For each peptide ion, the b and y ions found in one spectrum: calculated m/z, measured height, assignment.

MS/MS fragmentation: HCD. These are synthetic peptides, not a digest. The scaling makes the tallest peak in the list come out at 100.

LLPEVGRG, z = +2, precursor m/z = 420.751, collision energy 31
227.175	7	b2
289.162	8	y3
307.666	75	y6²⁺
388.230	50	y4
517.273	60	y5
614.326	100	y6

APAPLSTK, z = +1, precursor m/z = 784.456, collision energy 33
147.113	5	y1
169.097	14	b2
240.134	8	b3
248.160	5	y2
335.193	25	y3
337.187	8	b4
448.277	6	y4
450.271	9	b5
537.303	4	b6
545.329	100	y5
616.366	12	y6
638.351	3	b7
713.419	12	y7

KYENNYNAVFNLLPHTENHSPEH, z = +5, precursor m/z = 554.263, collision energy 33
156.077	100	y1
268.129	4	b4²⁺
285.119	4	y2
292.166	7	b2
303.635	1	y5²⁺
325.151	3	b5²⁺
382.172	31	y3
395.508	6	y10³⁺
406.682	3	b6²⁺
421.208	9	b3
425.178	2	y7²⁺
463.704	2	b7²⁺
469.204	14	y4
475.702	3	y8²⁺
499.222	11	b8²⁺
544.231	21	y9²⁺
557.934	5	y14³⁺
592.758	91	y10²⁺
606.263	3	y5
649.294	47	b5
705.842	11	y12²⁺
720.306	3	y6
762.863	12	y13²⁺
812.357	8	b6
828.396	2	b21³⁺
836.397	11	y14²⁺
849.349	2	y7
926.400	5	b7
950.396	9	y8
997.437	6	b8
1087.455	3	y9
1184.508	15	y10

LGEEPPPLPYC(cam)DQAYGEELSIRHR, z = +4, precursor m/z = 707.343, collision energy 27
171.113	5	b2
175.119	8	y1
300.155	6	b3
312.178	1	y2
391.243	2	y6²⁺
429.198	14	b4
455.764	2	y7²⁺
520.286	2	y8²⁺
526.251	22	b5
548.797	14	y9²⁺
623.304	34	b6
630.328	32	y10²⁺
632.960	2	y15³⁺
665.311	100	y16³⁺
665.847	32	y11²⁺
703.006	2	y17³⁺
720.356	13	b7
729.876	19	y12²⁺
735.357	3	y18³⁺
767.708	24	y19³⁺
787.390	27	y13²⁺
800.058	28	y20³⁺
833.440	51	b8
867.405	52	y14²⁺
948.937	23	y15²⁺
997.463	87	y16²⁺
1054.005	3	y17²⁺
1093.556	3	b10
1102.531	6	y18²⁺
1151.058	1	y19²⁺

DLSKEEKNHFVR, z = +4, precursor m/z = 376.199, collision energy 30
175.119	48	y1
211.132	5	y3²⁺
229.118	6	b2
274.187	36	y2
279.661	19	y4²⁺
336.682	11	y5²⁺
361.181	2	b9³⁺
396.216	18	y9³⁺
400.730	19	y6²⁺
410.203	5	b10³⁺
421.256	54	y3
425.226	100	y10³⁺
444.245	1	b4
462.921	9	y11³⁺
465.251	18	y7²⁺
529.773	53	y8²⁺
558.315	25	y4
593.820	12	y9²⁺
637.336	13	y10²⁺
672.358	20	y5
800.453	6	y6
929.495	2	y7
1058.538	2	y8

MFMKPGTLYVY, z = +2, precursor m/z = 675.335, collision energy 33
182.081	80	y1
279.116	77	b2
281.150	60	y2
410.157	16	b3
444.213	2	y3
453.732	12	b8²⁺
535.264	5	b9²⁺
536.281	2	y9²⁺
538.252	7	b4
692.326	2	b6
793.374	20	b7
812.419	23	y7
906.458	100	b8
940.514	12	y8
1069.521	69	b9
1071.554	17	y9
1168.589	6	b10
1218.623	6	y10

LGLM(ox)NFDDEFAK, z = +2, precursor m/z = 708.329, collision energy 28
147.113	28	y1
171.113	17	b2
218.150	33	y2
284.197	32	b3
365.218	26	y3
431.232	32	b4
494.261	25	y4
545.275	7	b5
566.734	56	y9²⁺
609.288	28	y5
623.276	37	y10²⁺
651.787	14	y11²⁺
692.344	5	b6
724.315	79	y6
807.371	4	b7
871.383	45	y7
922.398	5	b8
985.426	100	y8
1051.440	7	b9
1132.462	54	y9
1198.509	3	b10
1245.546	5	y10
1269.546	2	b11
1302.567	17	y11

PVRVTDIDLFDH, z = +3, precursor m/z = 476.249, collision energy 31
156.077	54	y1
197.128	4	b2
226.653	3	b4²⁺
266.132	2	y4²⁺
271.104	40	y2
277.176	9	b5²⁺
334.690	93	b6²⁺
353.230	4	b3
391.232	4	b7²⁺
418.172	41	y3
448.745	32	b8²⁺
452.298	4	b4
531.256	36	y4
553.346	4	b5
615.809	8	y10²⁺
646.283	55	y5
665.344	17	y11²⁺
668.373	100	b6
759.367	7	y6
781.457	8	b7
874.394	4	y7
896.484	31	b8
1009.568	4	b9

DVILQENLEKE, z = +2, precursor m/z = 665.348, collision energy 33
148.060	7	y1
215.103	100	b2
276.155	37	y2
328.187	53	b3
405.198	14	y3
441.271	7	b4
445.217	2	y7²⁺
501.759	1	y8²⁺
518.282	9	y4
558.301	1	y9²⁺
591.822	1	b10²⁺
607.835	2	y10²⁺
632.325	16	y5
698.372	1	b6
761.368	26	y6
889.426	35	y7
925.499	2	b8
1002.510	52	y8
1115.594	20	y9

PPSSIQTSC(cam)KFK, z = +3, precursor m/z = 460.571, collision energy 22
147.113	5	y1
291.657	2	y4²⁺
294.181	3	y2
335.173	5	y5²⁺
369.177	9	b4
385.697	8	y6²⁺
422.276	1	y3
449.726	5	y7²⁺
482.261	27	b5
549.784	2	y9²⁺
582.307	13	y4
593.300	12	y10²⁺
610.320	13	b6
617.300	8	b11²⁺
641.827	100	y11²⁺
669.339	18	y5
711.367	2	b7
770.387	31	y6
898.445	4	y7

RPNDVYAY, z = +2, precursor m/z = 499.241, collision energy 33
182.081	100	y1
242.119	2	b4²⁺
253.118	31	y2
254.161	3	b2
291.653	2	b5²⁺
368.204	2	b3
373.185	2	b6²⁺
408.704	1	b7²⁺
483.231	59	b4
582.299	74	b5
745.363	82	b6
816.400	50	b7

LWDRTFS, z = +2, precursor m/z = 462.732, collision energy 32
106.050	8	y1
253.118	3	y2
300.171	6	b2
510.267	21	y4
571.299	4	b4
625.294	100	y5
672.346	6	b5
811.373	98	y6
819.415	3	b6